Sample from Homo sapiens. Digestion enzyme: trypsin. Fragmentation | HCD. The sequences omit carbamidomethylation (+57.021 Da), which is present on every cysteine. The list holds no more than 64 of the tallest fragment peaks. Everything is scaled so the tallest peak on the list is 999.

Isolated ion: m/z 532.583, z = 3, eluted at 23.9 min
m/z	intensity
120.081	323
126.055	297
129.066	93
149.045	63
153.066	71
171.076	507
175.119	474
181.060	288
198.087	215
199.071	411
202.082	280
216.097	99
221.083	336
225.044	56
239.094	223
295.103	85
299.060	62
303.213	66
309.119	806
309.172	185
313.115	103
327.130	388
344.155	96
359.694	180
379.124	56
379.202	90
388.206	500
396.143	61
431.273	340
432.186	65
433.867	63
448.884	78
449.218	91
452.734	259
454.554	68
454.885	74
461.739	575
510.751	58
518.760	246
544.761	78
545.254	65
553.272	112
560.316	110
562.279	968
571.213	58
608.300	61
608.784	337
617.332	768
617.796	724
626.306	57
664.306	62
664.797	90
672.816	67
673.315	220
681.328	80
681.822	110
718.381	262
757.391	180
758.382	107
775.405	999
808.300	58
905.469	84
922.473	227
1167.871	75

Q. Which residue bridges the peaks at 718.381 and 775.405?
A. The gap equals 57.024 and corresponds to glycine (G), which has a residue mass of 57.021.

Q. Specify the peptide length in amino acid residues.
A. The peptide is 14 residues long.

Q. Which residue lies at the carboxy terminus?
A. Arginine (R)

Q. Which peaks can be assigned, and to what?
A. 120.08: Imm-F; 175.12: y1; 198.09: int(SQ-18); 199.07: b2-18; 202.08: int(SN); 216.10: int(SQ); 303.21: y2; 309.17: y5^2+; 327.13: b3-18; 344.16: int(SQQ); 359.69: y6^2+; 379.20: y7-18^2+; 388.21: y7^2+; 431.27: y3; 452.73: y8-18^2+; 461.74: y8^2+; 518.76: y9^2+; 553.27: y10-18^2+; 560.32: y4; 562.28: y10^2+; 617.33: y5; 617.80: y11-17^2+; 626.31: y11^2+; 681.33: y12-18^2+; 681.82: y12-17^2+; 718.38: y6; 757.39: y7-18; 758.38: y7-17; 775.41: y7; 922.47: y8

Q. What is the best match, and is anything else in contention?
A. ESQQSNFGTGEQKR
Chance of being right: 99%

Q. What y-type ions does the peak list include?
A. y1, y2, y3, y4, y5, y6, y7, y8, y9, y10 and y11.

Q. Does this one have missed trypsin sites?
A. 1, after K13.

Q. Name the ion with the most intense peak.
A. m/z 775.405 represents y7, namely the last 7 residues (GTGEQKR), charge 1+.

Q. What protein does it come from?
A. AF4/FMR2 family member 4 (AFF4, Q9UHB7), residues 351 to 364.